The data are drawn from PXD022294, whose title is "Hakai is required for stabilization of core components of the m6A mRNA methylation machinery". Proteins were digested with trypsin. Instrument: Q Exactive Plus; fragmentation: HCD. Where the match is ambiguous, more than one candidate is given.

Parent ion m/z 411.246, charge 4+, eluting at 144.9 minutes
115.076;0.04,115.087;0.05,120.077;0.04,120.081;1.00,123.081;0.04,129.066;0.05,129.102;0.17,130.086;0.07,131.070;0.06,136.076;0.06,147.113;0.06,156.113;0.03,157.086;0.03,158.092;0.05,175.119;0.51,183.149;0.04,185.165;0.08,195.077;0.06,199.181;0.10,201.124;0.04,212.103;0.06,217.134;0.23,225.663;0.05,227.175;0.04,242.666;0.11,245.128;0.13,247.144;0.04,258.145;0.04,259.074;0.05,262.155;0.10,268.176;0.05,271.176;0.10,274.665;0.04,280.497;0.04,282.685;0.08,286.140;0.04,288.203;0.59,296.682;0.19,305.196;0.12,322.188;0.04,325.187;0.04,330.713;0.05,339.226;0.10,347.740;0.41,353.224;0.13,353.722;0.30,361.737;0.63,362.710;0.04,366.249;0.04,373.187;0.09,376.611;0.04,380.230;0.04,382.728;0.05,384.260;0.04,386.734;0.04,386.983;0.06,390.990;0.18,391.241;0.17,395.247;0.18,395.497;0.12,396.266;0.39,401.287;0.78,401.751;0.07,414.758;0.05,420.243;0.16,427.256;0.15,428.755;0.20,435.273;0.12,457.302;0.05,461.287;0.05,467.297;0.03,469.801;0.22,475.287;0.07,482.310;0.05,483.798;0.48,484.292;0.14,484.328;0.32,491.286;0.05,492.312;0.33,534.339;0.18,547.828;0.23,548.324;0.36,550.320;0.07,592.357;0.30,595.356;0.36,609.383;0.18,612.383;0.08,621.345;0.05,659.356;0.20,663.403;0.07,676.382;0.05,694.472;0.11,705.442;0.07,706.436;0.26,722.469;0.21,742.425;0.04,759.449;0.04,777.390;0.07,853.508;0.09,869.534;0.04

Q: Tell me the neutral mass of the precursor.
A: Take the m/z, subtract 1.00728, multiply what remains by 4, and you get 1640.955 Da.

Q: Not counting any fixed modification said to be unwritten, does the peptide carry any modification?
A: Yes, specifically oxidation on M10.

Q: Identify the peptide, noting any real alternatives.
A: KRIPNIPFQM[Oxidation]LLR
Assignment confidence: 0.99
Could also be: none in contention

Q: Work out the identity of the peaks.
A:
imm. F: 120.081
y1-17: 158.092
y1: 175.119
LL-28 internal: 199.181
PN internal: 212.103
PF-28 internal: 217.134
LL internal: 227.175
y4-64(2+): 242.666
PF internal: 245.128
b2-17: 268.176
y2-17: 271.176
y4(2+): 274.665
y2: 288.203
b5-17(2+): 296.682
b5(2+): 305.196
IPN internal: 325.187
b6-17(2+): 353.224
b6(2+): 361.737
PFQ internal: 373.187
y3-17: 384.260
p-64(4+): 395.247
p-64(4+) iso1: 395.497
y3: 401.287
b7-17(2+): 401.751
b8-17(2+): 475.287
b8(2+): 483.798
y4-64: 484.328
b9(2+): 547.828
y4: 548.324
b5-17: 592.357
b5: 609.383
y5-64: 612.383
b10(2+): 621.345
y5-17: 659.356
y5: 676.382
a6: 694.472
b6-17: 705.442
b6: 722.469
y6-64: 759.449

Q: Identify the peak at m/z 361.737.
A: At m/z 361.737: b6(2+), corresponding to the first 6 residues (KRIPNI), charge 2+.

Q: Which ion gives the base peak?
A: Ion: imm. F. m/z: 120.081. Corresponds to the immonium ion of phenylalanine.

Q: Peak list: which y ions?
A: y1, y2, y3, y4 and y5.

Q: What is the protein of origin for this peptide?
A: Pyruvate carboxylase (Pcb, Q0E9E2), residues 651 to 663; the same sequence is also encoded elsewhere (other genes: 1).